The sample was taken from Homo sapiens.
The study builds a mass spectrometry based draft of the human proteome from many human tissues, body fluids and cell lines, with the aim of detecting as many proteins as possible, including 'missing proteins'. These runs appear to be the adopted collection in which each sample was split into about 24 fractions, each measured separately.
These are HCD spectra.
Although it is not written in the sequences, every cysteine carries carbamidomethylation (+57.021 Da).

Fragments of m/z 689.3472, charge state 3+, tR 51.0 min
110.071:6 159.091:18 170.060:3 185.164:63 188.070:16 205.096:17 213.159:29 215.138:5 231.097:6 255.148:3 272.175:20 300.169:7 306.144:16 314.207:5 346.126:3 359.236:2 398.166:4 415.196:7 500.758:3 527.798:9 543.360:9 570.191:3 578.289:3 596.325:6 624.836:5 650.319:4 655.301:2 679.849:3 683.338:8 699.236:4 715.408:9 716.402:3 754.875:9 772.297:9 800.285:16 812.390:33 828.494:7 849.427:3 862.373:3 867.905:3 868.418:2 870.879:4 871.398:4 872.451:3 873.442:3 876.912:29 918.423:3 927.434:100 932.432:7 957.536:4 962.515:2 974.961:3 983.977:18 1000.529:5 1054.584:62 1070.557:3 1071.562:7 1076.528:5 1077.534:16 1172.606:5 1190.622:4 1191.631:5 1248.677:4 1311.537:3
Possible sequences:
- VLTEDEMGHPEIGDAIARL - 99%
Molecular formula: C88H144N24O31S; Theoretical neutral mass: 2065.0150 Da; Precursor mass error: +2.3 ppm; Backbone bonds with an ion: 13 of 18; Protein: Farnesyl pyrophosphate synthase (FDPS, P14324); Organism: Homo sapiens; Precursor neutral mass: 2065.020 Da; Residues the ladder does not order: E6-M7, G13-D14, A15-I16, A17-L19
Labelled peaks:
mz,ion
359.236,y3
543.360,y5
715.408,y7
828.494,y8
957.536,y9
1054.584,y10
527.798,y10 2+
596.325,y11 2+
624.836,y12 2+
754.875,y14 2+
812.390,y15 2+
876.912,y16 2+
927.434,y17 2+
983.977,y18 2+
213.159,b2
314.207,b3
867.905,y16-H2O 2+
918.423,y17-H2O 2+
185.164,a2
683.338,prec-H2O 3+
215.138,int(LT)
231.097,int(TE)
110.071,H immonium